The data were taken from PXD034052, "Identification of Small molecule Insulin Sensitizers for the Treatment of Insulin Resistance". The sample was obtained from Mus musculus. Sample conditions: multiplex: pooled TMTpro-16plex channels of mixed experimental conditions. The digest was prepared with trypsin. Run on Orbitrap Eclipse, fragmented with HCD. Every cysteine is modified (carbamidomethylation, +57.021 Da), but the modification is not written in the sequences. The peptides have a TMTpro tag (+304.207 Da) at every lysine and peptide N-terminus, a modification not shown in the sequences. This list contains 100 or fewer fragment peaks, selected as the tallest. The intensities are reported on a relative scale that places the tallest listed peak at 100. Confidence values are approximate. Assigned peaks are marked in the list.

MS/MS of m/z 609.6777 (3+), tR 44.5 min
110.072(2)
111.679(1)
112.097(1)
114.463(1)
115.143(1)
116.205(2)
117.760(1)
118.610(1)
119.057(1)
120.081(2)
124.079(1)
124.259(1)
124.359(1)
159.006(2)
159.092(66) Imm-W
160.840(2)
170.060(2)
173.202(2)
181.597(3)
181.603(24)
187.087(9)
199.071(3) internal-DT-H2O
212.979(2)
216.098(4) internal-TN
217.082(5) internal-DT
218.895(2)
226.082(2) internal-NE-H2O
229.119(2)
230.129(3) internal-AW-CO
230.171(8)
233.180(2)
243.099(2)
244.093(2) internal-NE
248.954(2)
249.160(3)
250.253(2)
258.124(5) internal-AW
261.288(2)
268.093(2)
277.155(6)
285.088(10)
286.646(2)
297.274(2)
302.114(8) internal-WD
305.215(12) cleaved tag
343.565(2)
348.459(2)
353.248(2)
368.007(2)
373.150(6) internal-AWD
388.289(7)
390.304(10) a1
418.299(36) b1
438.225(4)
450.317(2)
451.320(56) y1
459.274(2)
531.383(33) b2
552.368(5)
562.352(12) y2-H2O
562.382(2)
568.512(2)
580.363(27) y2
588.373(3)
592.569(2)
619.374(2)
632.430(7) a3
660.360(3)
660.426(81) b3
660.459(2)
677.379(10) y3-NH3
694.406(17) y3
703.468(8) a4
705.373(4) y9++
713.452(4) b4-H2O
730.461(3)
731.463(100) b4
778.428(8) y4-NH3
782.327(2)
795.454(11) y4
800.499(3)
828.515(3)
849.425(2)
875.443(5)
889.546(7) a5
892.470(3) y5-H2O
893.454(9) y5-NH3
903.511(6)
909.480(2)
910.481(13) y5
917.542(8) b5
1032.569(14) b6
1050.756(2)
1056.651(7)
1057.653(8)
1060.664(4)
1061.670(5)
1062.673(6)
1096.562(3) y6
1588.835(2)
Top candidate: ILEAWDTNEK (very strong, 99%)
Mods: only the fixed ones; Explained intensity: 74%; Cleavages seen: 9 of 9; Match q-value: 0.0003; Protein's organism: Mus musculus; Neutral mass: 1826.011 Da; Order taken from the database: none